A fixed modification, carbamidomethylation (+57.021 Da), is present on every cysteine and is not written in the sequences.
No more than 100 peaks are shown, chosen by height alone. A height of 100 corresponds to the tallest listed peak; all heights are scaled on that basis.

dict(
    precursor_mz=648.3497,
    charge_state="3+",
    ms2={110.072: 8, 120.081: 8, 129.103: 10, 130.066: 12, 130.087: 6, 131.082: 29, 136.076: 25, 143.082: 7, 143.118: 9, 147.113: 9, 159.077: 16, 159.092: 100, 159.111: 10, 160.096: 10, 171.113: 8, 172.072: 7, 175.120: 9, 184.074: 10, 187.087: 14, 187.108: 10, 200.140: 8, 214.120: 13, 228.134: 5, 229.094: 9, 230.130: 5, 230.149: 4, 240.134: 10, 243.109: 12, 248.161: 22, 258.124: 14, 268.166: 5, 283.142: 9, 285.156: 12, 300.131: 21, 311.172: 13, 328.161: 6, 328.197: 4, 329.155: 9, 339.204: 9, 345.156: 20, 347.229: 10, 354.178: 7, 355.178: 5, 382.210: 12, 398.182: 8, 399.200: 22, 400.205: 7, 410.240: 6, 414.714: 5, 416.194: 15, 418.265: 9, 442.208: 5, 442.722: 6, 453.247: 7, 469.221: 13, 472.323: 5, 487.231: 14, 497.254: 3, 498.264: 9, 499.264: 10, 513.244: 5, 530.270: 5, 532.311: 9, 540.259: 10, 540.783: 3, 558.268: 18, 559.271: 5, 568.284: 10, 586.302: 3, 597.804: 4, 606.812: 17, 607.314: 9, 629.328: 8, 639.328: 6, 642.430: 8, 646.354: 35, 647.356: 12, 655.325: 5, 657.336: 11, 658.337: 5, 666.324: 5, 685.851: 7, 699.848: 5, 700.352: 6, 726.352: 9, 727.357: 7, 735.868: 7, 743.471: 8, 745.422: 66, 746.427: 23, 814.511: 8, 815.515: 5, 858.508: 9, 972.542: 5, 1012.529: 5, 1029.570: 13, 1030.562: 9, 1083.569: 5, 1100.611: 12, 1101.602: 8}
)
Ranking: {"SAWAAAVSVAGNIVNNAVTK": "99%"}
Formula: C85H139N25O27 | Calculated monoisotopic mass: 1942.0272 Da | Share of listed intensity explained: 66% | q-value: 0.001 | Protein match: Probable hexaprenyl pyrophosphate synthase, mitochondrial (NCU02305, Q7S565) | Organism: Neurospora crassa | Cleavage: one end was not made by the enzyme
Matched peaks:
147.113,y1
248.161,y2
347.229,y3
418.265,y4
532.311,y5
646.354,y6
745.422,y7
858.508,y8
972.542,y9
1029.570,y10
1100.611,y11
159.077,b2
345.156,b3
416.194,b4
487.231,b5
558.268,b6
657.336,b7
129.103,y1-H2O
130.087,y1-NH3
230.149,y2-H2O
629.328,y6-NH3
398.182,b4-H2O
469.221,b5-H2O
540.259,b6-H2O
639.328,b7-H2O
726.352,b8-H2O
131.082,a2
530.270,a6
143.082,internal AA
143.118,internal AV-CO
171.113,internal AV
172.072,internal GN
187.108,internal VS
200.140,internal NI-CO
214.120,internal VN
228.134,internal NI
229.094,internal NN
230.130,internal AW-CO
243.109,internal AGN
258.124,internal AW
285.156,internal GNI
300.131,internal NNA
328.161,internal VNN
399.200,internal VNNA
159.092,Imm-W
160.096,Imm-W M+1
400.205,internal VNNA M+1
559.271,b6 M+1
647.356,y6 M+1
658.337,b7 M+1
727.357,b8-H2O M+1
746.427,y7 M+1

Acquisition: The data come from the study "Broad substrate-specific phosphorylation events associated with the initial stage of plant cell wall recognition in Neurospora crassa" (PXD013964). The biological material was derived from Neurospora crassa. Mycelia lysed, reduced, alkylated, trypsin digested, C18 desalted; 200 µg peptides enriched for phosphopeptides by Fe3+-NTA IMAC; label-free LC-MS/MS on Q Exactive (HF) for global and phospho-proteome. The sample: strain: FGSC 2489; genotype: wild type; medium: Vogel's salts, pre-grown on 2% sucrose; treatment: D-xylose; dose: 2 mM; time: 2 minute. The peptides result from digestion with trypsin.